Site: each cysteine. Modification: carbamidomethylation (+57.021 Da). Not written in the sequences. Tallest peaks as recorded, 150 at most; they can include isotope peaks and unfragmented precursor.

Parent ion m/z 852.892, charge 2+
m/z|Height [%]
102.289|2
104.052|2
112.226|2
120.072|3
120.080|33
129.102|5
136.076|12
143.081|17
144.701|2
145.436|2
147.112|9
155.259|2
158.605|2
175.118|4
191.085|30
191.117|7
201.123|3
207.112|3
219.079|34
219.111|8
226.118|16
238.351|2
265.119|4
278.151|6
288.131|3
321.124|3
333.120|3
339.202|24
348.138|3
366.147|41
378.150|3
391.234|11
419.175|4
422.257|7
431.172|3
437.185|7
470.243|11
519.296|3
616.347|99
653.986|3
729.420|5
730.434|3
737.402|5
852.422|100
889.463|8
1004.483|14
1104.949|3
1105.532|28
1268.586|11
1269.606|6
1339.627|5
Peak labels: immonium M = 104.052, immonium F = 120.080, y1-18 = 129.102, immonium Y = 136.076, y1 = 147.112, a2 = 191.085, FA-28 internal = 191.117, b2 = 219.079, FA internal = 219.111, PQ internal = 226.118, YT internal = 265.119, y2 = 278.151, IPQ internal = 339.202, b3-18 = 348.138, b3 = 366.147, y3 = 391.234, b4-18 = 419.175, b4 = 437.185, PQLM internal = 470.243, y4 = 519.296, y5 = 616.347, y6 = 729.420, y7 = 889.463, y8 = 1004.483, y9 = 1105.532, y10 = 1268.586, y11 = 1339.627
Likeliest peptide: SMFAYTDCIPQLMK - 99%
PTMs: only the fixed ones; Chemical formula: C75H117N17O22S3; Explained intensity: 70%; Cleavages seen: 12 of 13; Neutral mass: 1703.769 Da

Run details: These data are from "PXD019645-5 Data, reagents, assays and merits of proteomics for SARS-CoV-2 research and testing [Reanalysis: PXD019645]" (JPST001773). Proteins were cut into peptides with trypsin. Instrument: Orbitrap Fusion Lumos.